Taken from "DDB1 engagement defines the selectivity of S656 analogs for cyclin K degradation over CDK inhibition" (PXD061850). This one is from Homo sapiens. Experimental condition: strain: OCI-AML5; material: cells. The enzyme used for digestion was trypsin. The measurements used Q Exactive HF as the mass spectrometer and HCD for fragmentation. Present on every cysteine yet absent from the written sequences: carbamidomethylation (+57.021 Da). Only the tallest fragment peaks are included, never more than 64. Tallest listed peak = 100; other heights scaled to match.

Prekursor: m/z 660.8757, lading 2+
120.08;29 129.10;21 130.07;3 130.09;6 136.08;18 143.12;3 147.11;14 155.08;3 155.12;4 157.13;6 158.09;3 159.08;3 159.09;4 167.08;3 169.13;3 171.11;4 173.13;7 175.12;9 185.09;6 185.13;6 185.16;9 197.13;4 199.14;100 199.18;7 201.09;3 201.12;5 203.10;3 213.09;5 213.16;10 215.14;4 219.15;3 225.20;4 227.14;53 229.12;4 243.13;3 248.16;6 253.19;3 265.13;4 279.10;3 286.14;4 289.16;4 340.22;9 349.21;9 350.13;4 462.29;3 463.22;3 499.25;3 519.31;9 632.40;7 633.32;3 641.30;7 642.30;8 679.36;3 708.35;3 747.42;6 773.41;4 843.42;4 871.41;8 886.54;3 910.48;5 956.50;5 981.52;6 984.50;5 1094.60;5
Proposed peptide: [Delta:H(2)C(2)]-SLLAYDLGLTTK
Certainty: 0.85
Modified residues: an acetaldehyde adduct on the N-terminus
Theoretical neutral mass: 1319.7337 Da
Mass error: +2.4 ppm
Share of listed intensity explained: 65%
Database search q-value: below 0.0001
From protein: Myeloid cell nuclear differentiation antigen (MNDA, P41218)
Protein positions: 27-38
Precursor neutral mass: 1319.737 Da
Order not shown by the fragments: S1-L2
Peak identities:
y1-H2O: 129.10
y1-NH3: 130.09
Imm-Y: 136.08
internal-LG-CO: 143.12
y1: 147.11
internal-LA-CO: 157.13
internal-LG: 171.11
internal-TT-H2O: 185.09
internal-LA: 185.13
internal-LT-H2O: 197.13
a2: 199.14
internal-DL-CO: 201.12
internal-TT: 203.10
internal-LT: 215.14
b2: 227.14
internal-DL: 229.12
y2: 248.16
internal-YD: 279.10
internal-DLG: 286.14
b3: 340.22
y3: 349.21
internal-AYD: 350.13
y4: 462.29
internal-LAYD: 463.22
y5: 519.31
y6: 632.40
y7: 747.42
y8: 910.48
y9: 981.52
y10: 1094.60